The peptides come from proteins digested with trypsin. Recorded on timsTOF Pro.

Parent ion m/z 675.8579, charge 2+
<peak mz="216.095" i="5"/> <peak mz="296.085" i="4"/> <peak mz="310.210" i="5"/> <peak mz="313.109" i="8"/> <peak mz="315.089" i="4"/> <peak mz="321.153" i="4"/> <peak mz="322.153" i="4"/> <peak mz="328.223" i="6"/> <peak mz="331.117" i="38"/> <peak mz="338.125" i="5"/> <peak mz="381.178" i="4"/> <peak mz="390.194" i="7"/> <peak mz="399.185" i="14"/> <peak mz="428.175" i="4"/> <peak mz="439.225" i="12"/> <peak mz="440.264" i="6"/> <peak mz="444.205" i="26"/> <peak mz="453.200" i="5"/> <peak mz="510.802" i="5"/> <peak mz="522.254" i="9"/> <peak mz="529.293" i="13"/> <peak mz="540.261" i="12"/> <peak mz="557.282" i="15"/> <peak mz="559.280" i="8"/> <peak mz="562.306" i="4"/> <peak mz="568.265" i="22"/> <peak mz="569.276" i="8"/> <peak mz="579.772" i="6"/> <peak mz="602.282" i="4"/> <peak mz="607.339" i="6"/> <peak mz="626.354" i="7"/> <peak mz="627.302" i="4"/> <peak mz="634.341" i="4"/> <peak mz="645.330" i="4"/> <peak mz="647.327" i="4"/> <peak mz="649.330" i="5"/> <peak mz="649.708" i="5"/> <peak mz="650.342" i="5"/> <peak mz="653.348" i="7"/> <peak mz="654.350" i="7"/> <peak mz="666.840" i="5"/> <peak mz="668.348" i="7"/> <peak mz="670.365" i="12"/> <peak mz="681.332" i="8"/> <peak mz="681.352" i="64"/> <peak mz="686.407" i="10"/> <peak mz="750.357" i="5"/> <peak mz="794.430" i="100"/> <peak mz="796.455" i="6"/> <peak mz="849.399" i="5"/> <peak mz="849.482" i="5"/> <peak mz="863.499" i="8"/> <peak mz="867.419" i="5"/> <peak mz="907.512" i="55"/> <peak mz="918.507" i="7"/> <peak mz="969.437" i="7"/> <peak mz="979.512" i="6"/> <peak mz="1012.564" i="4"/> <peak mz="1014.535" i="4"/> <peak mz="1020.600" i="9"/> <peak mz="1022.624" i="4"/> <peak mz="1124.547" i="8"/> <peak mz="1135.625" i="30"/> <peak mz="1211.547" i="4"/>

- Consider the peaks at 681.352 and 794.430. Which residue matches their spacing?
  Observed difference: 113.078. Matching residue: leucine or isoleucine (L/I). Residue mass: 113.084.

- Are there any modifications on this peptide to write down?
  No, none.

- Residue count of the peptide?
  It contains 11 residues.

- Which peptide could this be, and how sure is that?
  TNDLLLLETYR, very high

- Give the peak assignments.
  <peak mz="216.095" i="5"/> [b_2+] <peak mz="296.085" i="4"/> [?] <peak mz="310.210" i="5"/> [?] <peak mz="313.109" i="8"/> [b_3-H2O+] <peak mz="315.089" i="4"/> [?] <peak mz="321.153" i="4"/> [y_2-NH3+] <peak mz="322.153" i="4"/> [?] <peak mz="328.223" i="6"/> [?] <peak mz="331.117" i="38"/> [b_3+] <peak mz="338.125" i="5"/> [?] <peak mz="381.178" i="4"/> [?] <peak mz="390.194" i="7"/> [?] <peak mz="399.185" i="14"/> [?] <peak mz="428.175" i="4"/> [?] <peak mz="439.225" i="12"/> [y_3+] <peak mz="440.264" i="6"/> [?] <peak mz="444.205" i="26"/> [b_4+] <peak mz="453.200" i="5"/> [?] <peak mz="510.802" i="5"/> [y_8++] <peak mz="522.254" i="9"/> [?] <peak mz="529.293" i="13"/> [a_5+] <peak mz="540.261" i="12"/> [b_5-NH3+] <peak mz="557.282" i="15"/> [b_5+] <peak mz="559.280" i="8"/> [?] <peak mz="562.306" i="4"/> [?] <peak mz="568.265" i="22"/> [y_4+] <peak mz="569.276" i="8"/> [?] <peak mz="579.772" i="6"/> [?] <peak mz="602.282" i="4"/> [?] <peak mz="607.339" i="6"/> [?] <peak mz="626.354" i="7"/> [?] <peak mz="627.302" i="4"/> [?] <peak mz="634.341" i="4"/> [?] <peak mz="645.330" i="4"/> [?] <peak mz="647.327" i="4"/> [?] <peak mz="649.330" i="5"/> [?] <peak mz="649.708" i="5"/> [?] <peak mz="650.342" i="5"/> [?] <peak mz="653.348" i="7"/> [b_6-NH3+] <peak mz="654.350" i="7"/> [?] <peak mz="666.840" i="5"/> [?] <peak mz="668.348" i="7"/> [?] <peak mz="670.365" i="12"/> [b_6+] <peak mz="681.332" i="8"/> [?] <peak mz="681.352" i="64"/> [y_5+] <peak mz="686.407" i="10"/> [?] <peak mz="750.357" i="5"/> [?] <peak mz="794.430" i="100"/> [y_6+] <peak mz="796.455" i="6"/> [?] <peak mz="849.399" i="5"/> [?] <peak mz="849.482" i="5"/> [?] <peak mz="863.499" i="8"/> [?] <peak mz="867.419" i="5"/> [?] <peak mz="907.512" i="55"/> [y_7+] <peak mz="918.507" i="7"/> [?] <peak mz="969.437" i="7"/> [?] <peak mz="979.512" i="6"/> [?] <peak mz="1012.564" i="4"/> [?] <peak mz="1014.535" i="4"/> [?] <peak mz="1020.600" i="9"/> [y_8+] <peak mz="1022.624" i="4"/> [?] <peak mz="1124.547" i="8"/> [?] <peak mz="1135.625" i="30"/> [y_9+] <peak mz="1211.547" i="4"/> [?]